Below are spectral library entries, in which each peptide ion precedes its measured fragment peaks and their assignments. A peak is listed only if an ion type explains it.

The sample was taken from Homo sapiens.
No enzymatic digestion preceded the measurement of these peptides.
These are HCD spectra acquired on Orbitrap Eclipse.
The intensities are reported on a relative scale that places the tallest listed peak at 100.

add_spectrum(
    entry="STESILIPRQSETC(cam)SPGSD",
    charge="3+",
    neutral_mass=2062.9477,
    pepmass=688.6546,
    Mz=[134.043, 155.080, 161.091, 171.075, 189.086, 221.077, 242.112, 300.119, 357.140, 375.151, 387.152, 405.161, 462.184, 500.237, 518.246, 613.322, 631.328, 836.420, 1320.530],
    rel=[12, 18, 11, 15, 16, 21, 23, 23, 27, 100, 26, 12, 14, 21, 10, 11, 18, 13, 11],
    ann=["y1", "PG internal", "a2", "b2-H2O", "b2", "y2", "SPG internal", "b3-H2O", "y4-H2O", "y4", "b4-H2O", "b4", "y5", "b5-H2O", "b5", "b6-H2O", "b6", "b15-H2O(2+)", "y12"]
)
Confidence in the match: confident